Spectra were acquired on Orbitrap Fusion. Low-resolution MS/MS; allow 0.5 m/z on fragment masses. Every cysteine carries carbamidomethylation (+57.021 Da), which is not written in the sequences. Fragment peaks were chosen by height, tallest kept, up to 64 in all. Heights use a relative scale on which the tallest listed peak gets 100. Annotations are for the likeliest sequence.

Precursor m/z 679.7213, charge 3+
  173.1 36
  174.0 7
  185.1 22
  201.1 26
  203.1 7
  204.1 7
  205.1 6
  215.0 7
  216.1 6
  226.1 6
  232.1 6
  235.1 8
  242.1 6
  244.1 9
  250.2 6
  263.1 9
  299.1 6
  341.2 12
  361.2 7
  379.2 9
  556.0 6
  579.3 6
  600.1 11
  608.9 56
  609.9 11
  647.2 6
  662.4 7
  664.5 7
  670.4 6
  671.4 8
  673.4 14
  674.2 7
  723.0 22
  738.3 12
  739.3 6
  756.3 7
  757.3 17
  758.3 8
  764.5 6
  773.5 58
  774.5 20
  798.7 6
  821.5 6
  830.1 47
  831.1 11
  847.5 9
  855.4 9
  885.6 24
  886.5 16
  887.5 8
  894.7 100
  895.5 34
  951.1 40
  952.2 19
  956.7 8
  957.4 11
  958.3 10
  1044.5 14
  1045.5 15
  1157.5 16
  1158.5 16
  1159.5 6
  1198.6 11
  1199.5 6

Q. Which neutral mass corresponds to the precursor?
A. The neutral mass is 2036.142 Da, from (m/z − 1.00728) × 3.

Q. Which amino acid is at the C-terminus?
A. Residue: arginine (R).

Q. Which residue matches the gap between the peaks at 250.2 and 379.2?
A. A difference of 129.0 is observed; it matches glutamate (E), residue mass 129.0.

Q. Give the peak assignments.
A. {"185.1": "y(1)", "299.1": "y(2)", "242.1": "y(4)++", "738.3": "y(7)", "608.9": "y(11)++", "673.4": "y(12)++", "723.0": "y(13)++", "773.5": "y(14)++", "830.1": "y(15)++", "894.7": "y(16)++", "951.1": "y(17)++", "250.2": "b(2)", "379.2": "b(3)", "821.5": "b(7)", "764.5": "y(14)-H2O++", "885.6": "y(16)-H2O++", "232.1": "b(2)-H2O", "361.2": "b(3)-H2O", "739.3": "y(7) M+1"}

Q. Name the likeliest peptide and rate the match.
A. K(+8.01)IEITVEPSQR(+10.01)PGTAINR(+10.01)
P(correct): 99%

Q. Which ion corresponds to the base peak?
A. m/z 894.7 is identified as y(16)++, representing the last 16 residues (EITVEPSQRPGTAINR), charge 2+.